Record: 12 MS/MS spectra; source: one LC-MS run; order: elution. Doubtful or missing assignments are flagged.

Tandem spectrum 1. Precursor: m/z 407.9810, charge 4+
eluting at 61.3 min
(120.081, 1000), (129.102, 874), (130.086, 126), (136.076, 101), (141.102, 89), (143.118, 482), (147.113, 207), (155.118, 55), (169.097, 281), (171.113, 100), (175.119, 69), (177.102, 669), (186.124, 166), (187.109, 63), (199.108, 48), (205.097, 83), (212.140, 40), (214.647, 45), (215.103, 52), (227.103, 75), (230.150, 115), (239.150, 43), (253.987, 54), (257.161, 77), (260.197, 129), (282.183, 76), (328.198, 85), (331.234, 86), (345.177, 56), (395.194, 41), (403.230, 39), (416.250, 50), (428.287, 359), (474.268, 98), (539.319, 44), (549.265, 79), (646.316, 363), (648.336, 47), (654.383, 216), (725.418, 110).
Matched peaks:
ion	m/z
y1 +K	147.113
y2 +I	260.197
y3 +A	331.234
y4 +P	428.287
y4²⁺	214.647
y6 +PE	654.383
y7 +A	725.418
b2 +GF	205.097
b5 +TKD	549.265
b6 +V	648.336
y1-H2O	129.102
y1-NH3	130.086
y5-H2O	539.319
a2	177.102
internal AP-CO	141.102
internal VA-CO	143.118
internal AP	169.097
internal VA	171.113
internal GK	186.124
internal DV-CO	187.109
internal PE-CO	199.108
internal TK-H2O	212.140
internal DV	215.103
internal PE	227.103
internal TK	230.150
internal AGK	257.161
internal PAI	282.183
internal AGKA	328.198
internal TKD	345.177
internal APEP	395.194
Imm-F	120.081
First choice: GFTKDVAGKAPEPAIK - 0.99
Mods: none
Elemental formula: C74H121N19O22
Error: +0.9 ppm
Share of listed intensity explained: 87%
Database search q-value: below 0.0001
Organism: Leishmania tarentolae
Observed mass: 1627.895 Da

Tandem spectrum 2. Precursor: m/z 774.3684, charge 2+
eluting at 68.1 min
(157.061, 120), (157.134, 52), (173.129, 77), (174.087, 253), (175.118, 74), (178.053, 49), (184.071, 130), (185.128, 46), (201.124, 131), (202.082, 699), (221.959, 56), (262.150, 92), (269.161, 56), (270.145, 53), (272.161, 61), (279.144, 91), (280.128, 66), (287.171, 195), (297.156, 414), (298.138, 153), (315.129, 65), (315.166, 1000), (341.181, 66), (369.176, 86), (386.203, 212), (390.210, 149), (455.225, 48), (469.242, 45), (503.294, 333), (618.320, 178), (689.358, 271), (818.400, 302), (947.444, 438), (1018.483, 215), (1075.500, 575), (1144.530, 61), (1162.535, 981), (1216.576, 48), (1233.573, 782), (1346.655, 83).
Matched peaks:
ion	m/z
y1 +R	175.118
y2 +S	262.150
y3 +Q	390.210
y4 +I	503.294
y5 +D	618.320
y6 +A	689.358
y7 +E	818.400
y8 +E	947.444
y9 +A	1018.483
y10 +G	1075.500
y11 +S	1162.535
y12 +A	1233.573
y13 +L	1346.655
b2 +NS	202.082
b3 +L	315.166
b4 +A	386.203
y11-H2O	1144.530
b2-H2O	184.071
b3-H2O	297.156
b3-NH3	298.138
b4-NH3	369.176
b5-H2O	455.225
a2	174.087
a3	287.171
internal LA-CO	157.134
internal SL-CO	173.129
internal LA	185.128
internal SL	201.124
internal SLA	272.161
First choice: NSLASGAEEADIQSR - 0.99
Mods: none
Elemental formula: C61H102N20O27
Error: -0.1 ppm
Share of listed intensity explained: 92%
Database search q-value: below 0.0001
Organism: Leishmania tarentolae
Observed mass: 1546.722 Da

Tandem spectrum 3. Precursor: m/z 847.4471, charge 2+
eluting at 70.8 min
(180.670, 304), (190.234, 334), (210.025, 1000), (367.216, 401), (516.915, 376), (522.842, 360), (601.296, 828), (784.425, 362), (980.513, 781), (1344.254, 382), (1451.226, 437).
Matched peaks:
ion	m/z
y9	980.513
b5	601.296
First choice: IRSEDLPPPSLNAER - 0.60
Observed mass: 1692.880 Da

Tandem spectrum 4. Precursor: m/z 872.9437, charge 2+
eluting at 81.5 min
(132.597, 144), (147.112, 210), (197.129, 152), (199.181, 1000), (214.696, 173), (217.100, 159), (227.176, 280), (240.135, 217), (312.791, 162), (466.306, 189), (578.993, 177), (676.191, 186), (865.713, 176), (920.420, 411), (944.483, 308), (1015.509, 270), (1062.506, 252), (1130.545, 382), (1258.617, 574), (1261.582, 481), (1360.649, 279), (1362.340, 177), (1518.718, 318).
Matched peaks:
ion	m/z
y1 +K	147.112
y8	944.483
y9 +A	1015.509
y10 +D	1130.545
y11 +M	1261.582
y12 +V	1360.649
y14 +GT	1518.718
b2 +LI	227.176
b5-H2O	466.306
a2	199.181
First choice: LIGTVMDAHTEETSIK - 0.90
Mods: none
Elemental formula: C74H125N19O27S
Error: +0.9 ppm
Share of listed intensity explained: 56%
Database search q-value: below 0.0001
Observed mass: 1743.873 Da

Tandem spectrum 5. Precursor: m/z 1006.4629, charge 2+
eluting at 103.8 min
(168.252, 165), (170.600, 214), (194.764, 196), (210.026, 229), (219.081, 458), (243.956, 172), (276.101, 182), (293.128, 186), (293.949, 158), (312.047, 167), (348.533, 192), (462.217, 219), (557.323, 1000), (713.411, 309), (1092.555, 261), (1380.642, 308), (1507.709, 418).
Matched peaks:
ion	m/z
y4	557.323
y6 +GV	713.411
y9 +TYD	1092.555
y14	1507.709
b2 +M[+15.9949]A	219.081
b3 +G	276.101
First choice: M[+15.9949]AGQTGASAETYDGVPVWR - 0.90
Mods: oxidation on M1
Elemental formula: C86H130N24O30S
Error: +0.4 ppm
Share of listed intensity explained: 54%
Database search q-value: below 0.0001
Organism: Leishmania tarentolae
Observed mass: 2010.911 Da

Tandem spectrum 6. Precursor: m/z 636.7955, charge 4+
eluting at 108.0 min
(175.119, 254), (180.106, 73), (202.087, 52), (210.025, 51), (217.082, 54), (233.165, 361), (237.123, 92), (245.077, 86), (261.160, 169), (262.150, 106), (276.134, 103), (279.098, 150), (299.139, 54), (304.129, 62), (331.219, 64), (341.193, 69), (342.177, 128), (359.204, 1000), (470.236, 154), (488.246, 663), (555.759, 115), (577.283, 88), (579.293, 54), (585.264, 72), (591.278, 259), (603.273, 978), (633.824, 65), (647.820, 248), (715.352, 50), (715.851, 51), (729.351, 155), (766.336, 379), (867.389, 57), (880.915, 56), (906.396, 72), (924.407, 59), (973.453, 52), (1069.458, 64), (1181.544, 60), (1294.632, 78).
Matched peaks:
ion	m/z
y1 +R	175.119
y2 +S	262.150
y3 +P	359.204
y3²⁺	180.106
y4 +E	488.246
y5 +D	603.273
y6 +Y	766.336
y7 +T	867.389
y8 +G	924.407
b2 +LF	261.160
b8	973.453
b9²⁺ +H	555.759
b10 +A	1181.544
b10²⁺	591.278
b11 +L	1294.632
b11²⁺	647.820
b12²⁺ +Y	729.351
y3-H2O	341.193
y3-NH3	342.177
y4-H2O	470.236
y5-H2O	585.264
y8-H2O	906.396
y9-H2O	1069.458
b15-H2O²⁺	880.915
a2	233.165
internal DE-CO	217.082
internal DE	245.077
internal FQ	276.134
internal YD	279.098
First choice: LFFQHQGDHALYYGTYDEPSR - 0.99
Mods: none
Elemental formula: C117H158N30O35
Error: +0.9 ppm
Share of listed intensity explained: 90%
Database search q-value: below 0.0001
Organism: Leishmania tarentolae
Observed mass: 2543.153 Da

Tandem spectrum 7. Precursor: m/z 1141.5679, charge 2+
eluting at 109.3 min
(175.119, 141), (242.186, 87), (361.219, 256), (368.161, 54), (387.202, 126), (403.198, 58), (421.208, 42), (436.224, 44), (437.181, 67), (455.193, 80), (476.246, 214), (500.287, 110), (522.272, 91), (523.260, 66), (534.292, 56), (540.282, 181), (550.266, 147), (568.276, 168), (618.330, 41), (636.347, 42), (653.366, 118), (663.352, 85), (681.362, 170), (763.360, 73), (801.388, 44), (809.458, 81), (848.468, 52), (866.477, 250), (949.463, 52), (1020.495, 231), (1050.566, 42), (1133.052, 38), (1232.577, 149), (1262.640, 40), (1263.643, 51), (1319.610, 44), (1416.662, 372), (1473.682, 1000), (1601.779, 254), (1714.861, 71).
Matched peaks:
ion	m/z
y1 +R	175.119
y3 +SV	361.219
y4 +D	476.246
y7 +TAD	763.360
y9 +SV	949.463
y10 +A	1020.495
y12 +PD	1232.577
y13 +S	1319.610
y14 +P	1416.662
y15 +G	1473.682
y16 +K	1601.779
y16²⁺	801.388
y17 +L	1714.861
b3 +FGY	368.161
b4 +S	455.193
b5 +L	568.276
b6 +L	681.362
b7 +K	809.458
b8 +G	866.477
b10 +PS	1050.566
b12 +PD	1262.640
b4-H2O	437.181
b5-H2O	550.266
b6-H2O	663.352
b8-H2O	848.468
a5	540.282
a6	653.366
p-NH3²⁺	1133.052
internal LK	242.186
internal GYSL	421.208
b12 13C	1263.643
First choice: FGYSLLKGPSPDASVTADDSVR - 0.99
Mods: none
Elemental formula: C100H156N26O35
Error: -0.6 ppm
Share of listed intensity explained: 88%
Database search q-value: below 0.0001
Organism: Leishmania tarentolae
Observed mass: 2281.121 Da

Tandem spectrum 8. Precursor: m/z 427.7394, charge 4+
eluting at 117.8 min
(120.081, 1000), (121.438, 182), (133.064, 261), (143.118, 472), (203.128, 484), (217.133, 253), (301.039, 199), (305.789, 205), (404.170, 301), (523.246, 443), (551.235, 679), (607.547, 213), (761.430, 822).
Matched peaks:
ion	m/z
y6	761.430
b3 +RC[+57.0215]S	404.170
b4 +F	551.235
a4	523.246
Imm-F	120.081
First choice: RC[+57.0215]SFILGIPFDKVR - 0.60
Observed mass: 1706.928 Da

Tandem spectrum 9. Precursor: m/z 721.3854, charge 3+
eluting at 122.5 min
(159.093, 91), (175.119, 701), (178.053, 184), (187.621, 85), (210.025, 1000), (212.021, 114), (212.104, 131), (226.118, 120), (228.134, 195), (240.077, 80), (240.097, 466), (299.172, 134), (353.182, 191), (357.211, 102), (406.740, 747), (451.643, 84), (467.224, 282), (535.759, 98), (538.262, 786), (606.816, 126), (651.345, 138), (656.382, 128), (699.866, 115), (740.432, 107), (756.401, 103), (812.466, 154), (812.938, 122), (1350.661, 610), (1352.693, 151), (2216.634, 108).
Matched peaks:
ion	m/z
y1 +R	175.119
y7	812.466
y7²⁺	406.740
y10²⁺ +ERD	606.816
y12²⁺ +AD	699.866
y13²⁺ +L	756.401
y14²⁺ +L	812.938
b2 +[-17.0265]-QQ	240.097
b3 +L	353.182
b4 +N	467.224
b5 +A	538.262
b6 +L	651.345
b12	1350.661
a2	212.104
internal LN	228.134
internal LNA	299.172
First choice: [-17.0265]-QQLNALLADERDPLAEARR - 0.99
Mods: cyclisation to pyroglutamate on the N-terminus
Elemental formula: C91H152N30O31
Error: +4.8 ppm
Share of listed intensity explained: 67%
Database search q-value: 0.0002
Organism: Leishmania tarentolae
Observed mass: 2161.134 Da

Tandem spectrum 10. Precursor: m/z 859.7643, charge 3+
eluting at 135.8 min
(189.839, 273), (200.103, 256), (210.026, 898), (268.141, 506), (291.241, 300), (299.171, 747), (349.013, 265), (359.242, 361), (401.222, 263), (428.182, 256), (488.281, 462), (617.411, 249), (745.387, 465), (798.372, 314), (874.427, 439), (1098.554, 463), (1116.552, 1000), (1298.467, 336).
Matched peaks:
ion	m/z
y3 +ALR	359.242
y4 +E	488.281
y6 +QE	745.387
y7 +E	874.427
y9 +EL	1116.552
b3 +VAQ	299.171
y9-H2O	1098.554
internal AQ	200.103
First choice: VAQVMYTPIEETVELEQEEALR - 0.90
Mods: none
Elemental formula: C112H181N27O40S
Error: +1.2 ppm
Share of listed intensity explained: 53%
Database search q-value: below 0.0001
Organism: Leishmania tarentolae
Observed mass: 2576.271 Da

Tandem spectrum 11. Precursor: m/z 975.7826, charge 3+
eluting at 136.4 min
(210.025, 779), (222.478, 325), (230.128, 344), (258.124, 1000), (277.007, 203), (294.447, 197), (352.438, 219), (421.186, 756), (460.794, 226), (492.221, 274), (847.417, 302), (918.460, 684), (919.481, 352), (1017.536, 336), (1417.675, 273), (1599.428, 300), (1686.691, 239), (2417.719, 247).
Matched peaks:
ion	m/z
y7	847.417
y8 +A	918.460
y9 +V	1017.536
y13	1417.675
b2 +WA	258.124
b3 +Y	421.186
b4 +A	492.221
a2	230.128
First choice: WAYAWQFPAEEEGDDIVASVEKNDR - 0.90
Mods: none
Elemental formula: C131H185N33O44
Error: +0.2 ppm
Share of listed intensity explained: 56%
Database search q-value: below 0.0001
Organism: Leishmania tarentolae
Observed mass: 2924.326 Da

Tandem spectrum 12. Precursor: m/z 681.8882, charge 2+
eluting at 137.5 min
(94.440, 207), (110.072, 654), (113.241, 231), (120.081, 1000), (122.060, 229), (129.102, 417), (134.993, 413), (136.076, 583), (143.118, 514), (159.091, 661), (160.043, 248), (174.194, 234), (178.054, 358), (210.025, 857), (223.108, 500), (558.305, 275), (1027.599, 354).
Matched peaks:
ion	m/z
y2 +GF	223.108
b5	558.305
b9	1027.599
a2	143.118
Imm-H	110.072
Imm-F	120.081
Imm-W	159.091
First choice: AVLHHWLLGLGF - 0.90
Mods: none
Elemental formula: C68H99N17O13
Error: +0.7 ppm
Share of listed intensity explained: 51%
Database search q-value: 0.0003
Organism: Leishmania tarentolae
Observed mass: 1361.762 Da

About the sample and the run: Species in the dataset: Leishmania tarentolae and Trypanosoma cruzi cruzi. Proteins were subjected to digestion with trypsin. MS instrument: Q Exactive.